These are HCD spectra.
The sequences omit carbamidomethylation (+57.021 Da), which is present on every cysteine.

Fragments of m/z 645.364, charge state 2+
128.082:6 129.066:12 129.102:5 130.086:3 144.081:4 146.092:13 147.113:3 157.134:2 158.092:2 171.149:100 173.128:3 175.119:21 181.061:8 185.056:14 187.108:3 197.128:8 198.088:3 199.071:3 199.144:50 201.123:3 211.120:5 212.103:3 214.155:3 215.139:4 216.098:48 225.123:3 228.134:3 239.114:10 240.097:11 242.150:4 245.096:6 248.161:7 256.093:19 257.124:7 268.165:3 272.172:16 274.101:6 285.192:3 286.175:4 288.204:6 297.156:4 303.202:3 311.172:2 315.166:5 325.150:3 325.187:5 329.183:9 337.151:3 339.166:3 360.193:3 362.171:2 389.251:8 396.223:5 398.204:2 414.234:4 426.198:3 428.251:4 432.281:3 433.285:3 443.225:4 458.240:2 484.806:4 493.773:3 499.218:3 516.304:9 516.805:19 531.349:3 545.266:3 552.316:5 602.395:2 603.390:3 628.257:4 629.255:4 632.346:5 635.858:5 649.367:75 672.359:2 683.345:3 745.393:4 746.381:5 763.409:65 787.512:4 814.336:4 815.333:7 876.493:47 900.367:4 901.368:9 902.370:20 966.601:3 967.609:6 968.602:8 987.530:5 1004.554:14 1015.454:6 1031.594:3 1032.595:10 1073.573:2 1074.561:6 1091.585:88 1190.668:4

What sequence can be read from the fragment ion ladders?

The precursor appears at m/z 645.364 with charge 2+; its neutral mass is 1288.713 Da.

y series, C-terminal end first, starting from the mass of water plus a proton (19.018):
y1 175.119: +156.101 = R
y2 288.204: +113.085 = L/I
y3 389.251: +101.047 = T
y4 552.316: +163.065 = Y
y5 649.367: +97.051 = P
y6 763.409: +114.042 = N
y7 876.493: +113.084 = L/I
y8 1004.554: +128.061 = Q
y9 1091.585: +87.031 = S
Step from the final y ion to the whole peptide (MH+): 198.14 = maybe V + V

b series | from N-terminus | start H+ (1.007):
b2 199.144: +198.137 = maybe V + V
b3 286.175: +87.031 = S
b4 414.234: +128.059 = Q

Combined: {198.137}SQLNPYTLR. These steps give only the mass of each gap. Any L could be I.

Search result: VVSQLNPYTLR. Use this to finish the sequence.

198.137: VV, 198.137 by calculation
Peptide mass: 1288.714 Da (calculated).

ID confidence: almost certain, 99%
Identified fragments:
175.119 → y1
288.204 → y2
389.251 → y3
552.316 → y4
649.367 → y5
325.187 → y5++
763.409 → y6
876.493 → y7
1004.554 → y8
1091.585 → y9
199.144 → b2
286.175 → b3
414.234 → b4
158.092 → y1-NH3
632.346 → y5-NH3
745.393 → y6-H2O
746.381 → y6-NH3
987.530 → y8-NH3
493.773 → y8-H2O++
1073.573 → y9-H2O
1074.561 → y9-NH3
268.165 → b3-H2O
396.223 → b4-H2O
171.149 → a2
187.108 → internal VS
197.128 → internal TL-H2O
198.088 → internal SQ-H2O
212.103 → internal NP
214.155 → internal QL-CO
215.139 → internal TL
216.098 → internal SQ
228.134 → internal LN
242.150 → internal QL
297.156 → internal VSQ-H2O
311.172 → internal SQL-H2O
315.166 → internal VSQ
329.183 → internal SQL
362.171 → internal PYT
428.251 → internal VSQL
443.225 → internal SQLN